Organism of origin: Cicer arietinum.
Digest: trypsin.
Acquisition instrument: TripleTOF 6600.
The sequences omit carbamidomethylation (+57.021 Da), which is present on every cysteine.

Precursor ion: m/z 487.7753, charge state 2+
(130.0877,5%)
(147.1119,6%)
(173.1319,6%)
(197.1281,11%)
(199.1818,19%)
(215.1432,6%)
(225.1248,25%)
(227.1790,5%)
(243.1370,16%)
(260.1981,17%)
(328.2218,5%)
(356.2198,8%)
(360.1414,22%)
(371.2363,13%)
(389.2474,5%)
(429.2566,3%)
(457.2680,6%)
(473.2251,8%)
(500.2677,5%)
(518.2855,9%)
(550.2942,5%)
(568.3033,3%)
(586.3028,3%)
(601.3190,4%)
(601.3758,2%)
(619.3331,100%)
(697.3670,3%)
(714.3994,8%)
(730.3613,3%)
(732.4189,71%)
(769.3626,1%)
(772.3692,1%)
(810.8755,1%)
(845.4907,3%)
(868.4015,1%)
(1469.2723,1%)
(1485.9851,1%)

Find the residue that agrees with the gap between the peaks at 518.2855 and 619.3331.
The gap amounts to 101.0476; the matching residue is threonine (T) at residue mass 101.0477.

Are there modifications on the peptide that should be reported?
Yes, modified as follows: acetylation on the N-terminus.

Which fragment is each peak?
y1 +K = 147.1119, y2 +I = 260.1981, y4 +EE = 518.2855, y5 +T = 619.3331, y6 +I = 732.4189, b2 +[+42.0106]-SL = 243.1370, b3 +I = 356.2198, b4 +T = 457.2680, y1-NH3 = 130.0877, y4-H2O = 500.2677, y5-H2O = 601.3190, y6-H2O = 714.3994, b2-H2O = 225.1248, b5-H2O = 568.3033, a2 = 215.1432, a3 = 328.2218, int TEE = 360.1414, int ITEE = 473.2251

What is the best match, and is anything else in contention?
[+42.0106]-SLITEEIK
Conf.: secure
Alternatives: n/a

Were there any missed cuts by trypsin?
Missed cleavages: none.

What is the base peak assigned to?
The ion y5 accounts for m/z 619.3331: the last 5 residues (TEEIK), charge 1+.

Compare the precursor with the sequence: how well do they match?
The theoretical value, m/z 487.7739, yields a relative error of +2.9 ppm.

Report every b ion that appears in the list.
b2, b3 and b4.